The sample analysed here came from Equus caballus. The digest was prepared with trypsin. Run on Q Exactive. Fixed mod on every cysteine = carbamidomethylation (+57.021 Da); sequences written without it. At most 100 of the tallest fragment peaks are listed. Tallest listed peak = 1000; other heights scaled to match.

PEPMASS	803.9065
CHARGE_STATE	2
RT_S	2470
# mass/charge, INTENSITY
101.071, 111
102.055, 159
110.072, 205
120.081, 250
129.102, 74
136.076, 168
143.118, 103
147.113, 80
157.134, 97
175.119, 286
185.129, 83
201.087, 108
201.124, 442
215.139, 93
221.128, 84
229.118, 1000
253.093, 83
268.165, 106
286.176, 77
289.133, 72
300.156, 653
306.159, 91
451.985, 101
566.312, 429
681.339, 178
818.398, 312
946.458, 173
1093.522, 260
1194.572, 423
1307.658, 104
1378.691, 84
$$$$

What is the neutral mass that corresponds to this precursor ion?
Neutral mass: 1605.798 Da; formula: (m/z − 1.00728) × 2.

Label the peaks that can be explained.
y_1+ = 175.119; y_2+ = 306.159; y_4+ = 566.312; y_5+ = 681.339; y_6+ = 818.398; y_7+ = 946.458; y_8+ = 1093.522; y_9+ = 1194.572; y_10+ = 1307.658; y_11+ = 1378.691; b_2+ = 229.118; b_3+ = 300.156; y_2-NH3+ = 289.133; a_2+ = 201.124; internal-AL-CO = 157.134; internal-AL = 185.129; internal-EA = 201.087; internal-LT = 215.139; internal-HD = 253.093; internal-ALT-H2O = 268.165; internal-ALT = 286.176; imm Q = 101.071; imm E = 102.055; imm H = 110.072; imm F = 120.081

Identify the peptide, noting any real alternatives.
VEALTFQHDFLMR
Estimated confidence: 99%
Not ruled out: n/a

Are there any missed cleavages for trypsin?
No missed sites.